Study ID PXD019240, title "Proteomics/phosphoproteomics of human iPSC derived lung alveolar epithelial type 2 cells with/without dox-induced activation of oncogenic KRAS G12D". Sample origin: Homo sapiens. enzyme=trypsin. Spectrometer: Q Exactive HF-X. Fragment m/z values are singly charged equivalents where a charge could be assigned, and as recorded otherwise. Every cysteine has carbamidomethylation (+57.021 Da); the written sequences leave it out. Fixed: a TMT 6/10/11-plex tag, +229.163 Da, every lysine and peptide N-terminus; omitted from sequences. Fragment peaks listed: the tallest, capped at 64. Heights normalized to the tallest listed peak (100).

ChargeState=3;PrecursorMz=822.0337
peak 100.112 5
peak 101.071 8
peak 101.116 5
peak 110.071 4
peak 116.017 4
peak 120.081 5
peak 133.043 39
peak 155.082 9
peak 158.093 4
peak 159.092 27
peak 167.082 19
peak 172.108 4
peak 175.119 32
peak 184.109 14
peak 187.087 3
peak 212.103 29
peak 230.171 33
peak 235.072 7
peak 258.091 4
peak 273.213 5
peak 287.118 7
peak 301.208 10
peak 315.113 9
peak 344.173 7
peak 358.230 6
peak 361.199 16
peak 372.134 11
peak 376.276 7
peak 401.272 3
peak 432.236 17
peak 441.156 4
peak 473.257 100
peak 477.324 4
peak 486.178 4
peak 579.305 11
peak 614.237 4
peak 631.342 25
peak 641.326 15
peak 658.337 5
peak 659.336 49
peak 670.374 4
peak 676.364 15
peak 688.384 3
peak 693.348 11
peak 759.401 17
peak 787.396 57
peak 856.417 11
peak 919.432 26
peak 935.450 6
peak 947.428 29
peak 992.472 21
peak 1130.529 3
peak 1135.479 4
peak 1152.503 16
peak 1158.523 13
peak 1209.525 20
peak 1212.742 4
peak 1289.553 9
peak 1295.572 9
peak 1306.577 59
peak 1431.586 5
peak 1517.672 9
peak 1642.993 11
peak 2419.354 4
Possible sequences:
#1 AGDWQCPNPGCGNQNFAWR [near certain]
Mods: only the fixed ones | Formula: C103[13C]4H151N32[15N]O31S2 | Monoisotopic mass: 2463.0800 Da | Precursor error: -0.3 ppm | Matched intensity: 85% | Backbone bonds with an ion: 16 of 18 | Taxon: Homo sapiens | Observed mass: 2463.079 Da | Stretches of unproven order: P7-N8, N13-Q14
Fragment assignments: [(175.12, "y(1)"), (361.20, "y(2)"), (432.24, "y(3)"), (579.31, "y(4)"), (693.35, "y(5)"), (935.45, "y(7)"), (992.47, "y(8)"), (1152.50, "y(9)"), (1209.53, "y(10)"), (1306.58, "y(11)"), (1517.67, "y(13)"), (301.21, "b(1)"), (358.23, "b(2)"), (473.26, "b(3)"), (659.34, "b(4)"), (787.40, "b(5)"), (947.43, "b(6)"), (1158.52, "b(8)"), (158.09, "y(1)-NH3"), (344.17, "y(2)-NH3"), (1135.48, "y(9)-NH3"), (1289.55, "y(11)-NH3"), (641.33, "b(4)-H2O"), (1295.57, "b(10)-NH3"), (273.21, "a(1)"), (631.34, "a(4)"), (759.40, "a(5)"), (919.43, "a(6)"), (1130.53, "a(8)"), (155.08, "internal PG"), (184.11, "internal PN-CO"), (212.10, "internal PN"), (258.09, "internal CP"), (315.11, "internal PGC"), (372.13, "internal CPN"), (486.18, "internal PGCGN"), (614.24, "internal PGCGNQ"), (101.07, "Q immonium"), (120.08, "F immonium"), (133.04, "C(cam) immonium"), (159.09, "W immonium"), (230.17, "cleaved tag")]